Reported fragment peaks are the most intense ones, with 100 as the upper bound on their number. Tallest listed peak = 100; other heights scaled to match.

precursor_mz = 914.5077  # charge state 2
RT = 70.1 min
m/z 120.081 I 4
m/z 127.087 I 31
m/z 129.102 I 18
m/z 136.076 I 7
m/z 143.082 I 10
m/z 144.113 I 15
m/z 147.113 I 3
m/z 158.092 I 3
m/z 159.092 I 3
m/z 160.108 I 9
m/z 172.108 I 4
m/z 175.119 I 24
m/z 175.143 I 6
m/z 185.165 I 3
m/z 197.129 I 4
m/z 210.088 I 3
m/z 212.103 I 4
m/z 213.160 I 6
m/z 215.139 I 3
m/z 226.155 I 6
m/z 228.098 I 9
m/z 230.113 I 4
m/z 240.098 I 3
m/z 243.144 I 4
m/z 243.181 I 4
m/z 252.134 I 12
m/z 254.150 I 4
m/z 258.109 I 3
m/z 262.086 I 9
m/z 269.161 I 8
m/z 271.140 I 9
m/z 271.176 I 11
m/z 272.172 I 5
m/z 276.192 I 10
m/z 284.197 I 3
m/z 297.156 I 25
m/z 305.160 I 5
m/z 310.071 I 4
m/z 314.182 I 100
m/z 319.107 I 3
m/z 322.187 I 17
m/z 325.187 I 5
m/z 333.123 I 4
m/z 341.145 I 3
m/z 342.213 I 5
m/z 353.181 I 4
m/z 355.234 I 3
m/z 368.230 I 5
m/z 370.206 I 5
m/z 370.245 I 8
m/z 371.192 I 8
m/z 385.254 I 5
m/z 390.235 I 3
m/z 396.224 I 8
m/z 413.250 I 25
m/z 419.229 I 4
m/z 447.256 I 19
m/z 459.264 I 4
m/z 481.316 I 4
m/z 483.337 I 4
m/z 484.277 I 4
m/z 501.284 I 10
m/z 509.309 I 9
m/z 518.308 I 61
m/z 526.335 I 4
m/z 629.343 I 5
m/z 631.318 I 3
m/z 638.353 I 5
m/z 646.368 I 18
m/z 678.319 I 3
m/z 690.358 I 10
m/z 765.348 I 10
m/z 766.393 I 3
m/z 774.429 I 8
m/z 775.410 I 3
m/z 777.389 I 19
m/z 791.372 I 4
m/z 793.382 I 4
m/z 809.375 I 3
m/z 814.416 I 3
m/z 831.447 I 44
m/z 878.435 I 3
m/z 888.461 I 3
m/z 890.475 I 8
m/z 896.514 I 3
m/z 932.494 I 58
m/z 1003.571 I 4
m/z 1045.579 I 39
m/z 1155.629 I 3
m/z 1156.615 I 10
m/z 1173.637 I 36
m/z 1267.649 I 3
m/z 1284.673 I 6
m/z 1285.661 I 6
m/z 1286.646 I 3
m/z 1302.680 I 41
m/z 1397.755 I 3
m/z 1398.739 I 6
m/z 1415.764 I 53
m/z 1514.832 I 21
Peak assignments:
- 175.119: y1 +R
- 322.187: y2 +F
- 518.308: y4 +PV
- 646.368: y5 +Q
- 774.429: y6 +Q
- 831.447: y7 +G
- 932.494: y8 +T
- 1045.579: y9 +L
- 1173.637: y10 +Q
- 1302.680: y11 +E
- 1415.764: y12 +L
- 1514.832: y13 +V
- 143.082: b2 +AA
- 314.182: b3 +K(+43.01)
- 413.250: b4 +V
- 526.335: b5 +L
- 896.514: b8 +EQL
- 158.092: y1-NH3
- 305.160: y2-NH3
- 501.284: y4-NH3
- 629.343: y5-NH3
- 814.416: y7-NH3
- 1155.629: y10-H2O
- 1156.615: y10-NH3
- 1284.673: y11-H2O
- 1285.661: y11-NH3
- 1397.755: y12-H2O
- 1398.739: y12-NH3
- 297.156: b3-NH3
- 396.224: b4-NH3
- 509.309: b5-NH3
- 638.353: b6-NH3
- 385.254: a4
- 185.165: int(VL-CO)
- 197.129: int(PV)
- 213.160: int(VL)
- 215.139: int(LT)
- 230.113: int(EQ-CO)
- 240.098: int(EQ-H2O)
- 243.144: int(AK(+43.01))
- 243.181: int(K(+43.01)V-CO)
- 258.109: int(EQ)
- 271.176: int(K(+43.01)V)
- 325.187: int(QPV)
- 342.213: int(AK(+43.01)V)
- 353.181: int(LEQ-H2O)
- 371.192: int(LEQ)
- 484.277: int(LEQL)
- 120.081: imm F
Call: AAK(+43.01)VLEQLTGQQPVFR, 0.90
Formula: C81H134N24O24
Calculated mass: 1827.0003 Da
Precursor mass error: +0.3 ppm
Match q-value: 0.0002
Species: Salpingoeca rosetta
Residues the ladder does not order: P13-V14

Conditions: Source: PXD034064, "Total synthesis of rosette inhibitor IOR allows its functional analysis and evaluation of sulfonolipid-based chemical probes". Digestion protease: trypsin.